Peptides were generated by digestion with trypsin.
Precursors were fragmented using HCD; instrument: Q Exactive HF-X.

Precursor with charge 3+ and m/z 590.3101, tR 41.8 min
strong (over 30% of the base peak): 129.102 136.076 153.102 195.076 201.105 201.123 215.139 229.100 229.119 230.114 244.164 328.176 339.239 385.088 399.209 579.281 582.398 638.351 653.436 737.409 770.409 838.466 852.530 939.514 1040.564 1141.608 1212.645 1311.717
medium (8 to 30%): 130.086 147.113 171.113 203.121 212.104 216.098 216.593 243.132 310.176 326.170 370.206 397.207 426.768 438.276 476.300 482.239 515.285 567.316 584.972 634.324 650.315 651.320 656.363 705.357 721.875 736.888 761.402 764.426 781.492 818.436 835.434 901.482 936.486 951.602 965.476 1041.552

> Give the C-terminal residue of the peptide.
Lysine [K].

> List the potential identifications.
1) TQPMVATTTTVAEKYK	very strong, 99%

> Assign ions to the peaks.
| m/z | ion |
|---|---|
| 129.10 | y1-H2O |
| 130.09 | y1-NH3 |
| 136.08 | imm Y |
| 147.11 | y1 |
| 212.10 | b2-H2O |
| 230.11 | b2 |
| 310.18 | y2 |
| 399.21 | internal PMVA |
| 438.28 | y3 |
| 567.32 | y4 |
| 638.35 | y5 |
| 656.36 | y12++ |
| 721.88 | y13++ |
| 761.40 | y14-H2O++ |
| 770.41 | y14++ |
| 838.47 | y7 |
| 939.51 | y8 |
| 1040.56 | y9 |
| 1141.61 | y10 |
| 1212.65 | y11 |
| 1311.72 | y12 |
Another precursor seems to contribute: DLVAQAPLKPK, 2+, precursor 590.36. Ions: b2 229.12, y2 244.16, y5 582.40, y6 653.44, y7 781.49, y8 852.53, y9 951.60